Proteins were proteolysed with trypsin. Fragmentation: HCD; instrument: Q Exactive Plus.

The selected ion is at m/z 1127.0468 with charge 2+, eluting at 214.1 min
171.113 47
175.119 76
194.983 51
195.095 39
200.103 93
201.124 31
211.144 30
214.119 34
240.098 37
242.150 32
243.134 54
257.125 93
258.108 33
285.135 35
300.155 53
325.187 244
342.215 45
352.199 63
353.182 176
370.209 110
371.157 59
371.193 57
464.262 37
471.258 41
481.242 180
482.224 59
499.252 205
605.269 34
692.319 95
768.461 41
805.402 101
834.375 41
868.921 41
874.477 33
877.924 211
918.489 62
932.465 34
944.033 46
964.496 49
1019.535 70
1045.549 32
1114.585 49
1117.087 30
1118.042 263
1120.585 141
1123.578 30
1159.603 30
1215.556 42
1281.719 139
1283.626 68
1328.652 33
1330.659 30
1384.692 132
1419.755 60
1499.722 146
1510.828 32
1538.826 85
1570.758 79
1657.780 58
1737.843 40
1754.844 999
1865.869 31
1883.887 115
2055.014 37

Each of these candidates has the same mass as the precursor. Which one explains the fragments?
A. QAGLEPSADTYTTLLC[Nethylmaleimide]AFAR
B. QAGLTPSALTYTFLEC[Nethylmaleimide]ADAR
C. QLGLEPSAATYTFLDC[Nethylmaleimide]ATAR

A: QAGLEPSADTYTTLLC[Nethylmaleimide]AFAR.

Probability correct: 99%
What each peak is:
171.11  internal-GL
175.12  y1
200.10  b2
240.10  b3-NH3
242.15  internal-AGL
243.13  internal-LE
257.13  b3
300.16  internal-GLE
342.22  a4
352.20  b4-H2O
353.18  b4-NH3
370.21  b4
371.16  internal-PSAD
371.19  internal-AGLE
464.26  y4
471.26  a5
481.24  b5-H2O
482.22  b5-NH3
499.25  b5
692.32  y5
805.40  y6
868.92  y15-H2O^2+
877.92  y15^2+
918.49  y7
1019.54  y8
1118.04  p-H2O^2+
1120.59  y9
1384.69  y11
1499.72  y12
1570.76  y13
1657.78  y14
1754.84  y15
1865.87  y16-H2O
1883.89  y16